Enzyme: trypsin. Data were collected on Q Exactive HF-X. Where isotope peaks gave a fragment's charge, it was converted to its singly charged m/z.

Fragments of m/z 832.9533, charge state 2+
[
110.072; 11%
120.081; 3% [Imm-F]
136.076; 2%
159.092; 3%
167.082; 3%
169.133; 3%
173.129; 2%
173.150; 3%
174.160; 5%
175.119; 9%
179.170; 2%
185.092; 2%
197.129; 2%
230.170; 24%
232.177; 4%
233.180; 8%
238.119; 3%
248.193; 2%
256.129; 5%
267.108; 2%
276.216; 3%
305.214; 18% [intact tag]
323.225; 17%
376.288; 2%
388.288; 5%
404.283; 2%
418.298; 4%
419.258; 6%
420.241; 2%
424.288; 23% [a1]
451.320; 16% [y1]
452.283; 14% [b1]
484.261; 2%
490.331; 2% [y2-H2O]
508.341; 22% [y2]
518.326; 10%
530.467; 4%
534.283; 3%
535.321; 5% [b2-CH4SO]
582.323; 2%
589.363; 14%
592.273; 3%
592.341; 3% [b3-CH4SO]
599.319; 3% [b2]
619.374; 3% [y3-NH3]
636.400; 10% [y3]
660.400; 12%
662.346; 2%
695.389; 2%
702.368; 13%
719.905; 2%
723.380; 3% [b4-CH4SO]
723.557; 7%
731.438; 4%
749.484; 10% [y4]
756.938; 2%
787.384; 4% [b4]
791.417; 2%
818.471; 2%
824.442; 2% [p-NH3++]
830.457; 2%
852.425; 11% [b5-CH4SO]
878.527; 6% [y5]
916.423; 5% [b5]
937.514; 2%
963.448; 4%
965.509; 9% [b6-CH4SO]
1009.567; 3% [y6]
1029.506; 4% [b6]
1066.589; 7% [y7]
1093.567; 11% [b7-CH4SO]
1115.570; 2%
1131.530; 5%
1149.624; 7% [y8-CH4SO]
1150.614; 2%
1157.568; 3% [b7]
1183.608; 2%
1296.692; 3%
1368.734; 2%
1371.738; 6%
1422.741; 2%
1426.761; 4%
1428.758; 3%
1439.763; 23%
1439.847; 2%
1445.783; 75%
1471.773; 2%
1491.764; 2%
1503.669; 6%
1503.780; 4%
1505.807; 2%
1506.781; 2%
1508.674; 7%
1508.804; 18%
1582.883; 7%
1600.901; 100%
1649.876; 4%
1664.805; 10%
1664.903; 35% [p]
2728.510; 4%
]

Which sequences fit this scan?
(tmtpro)-FM(ox)GMELQGK(tmtpro)
Chance of being right: 0.99

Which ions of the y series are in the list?
y1, y2, y3, y4, y5, y6 and y7.

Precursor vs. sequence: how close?
From the calculated m/z, 832.9534, an error of -0.1 ppm follows.

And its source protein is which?
D-3-phosphoglycerate dehydrogenase (PHGDH, A0A9F2QC67), residues 144 to 152.

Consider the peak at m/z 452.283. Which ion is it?
Identity of m/z 452.283: b1 - the first residue (F), charge 1+.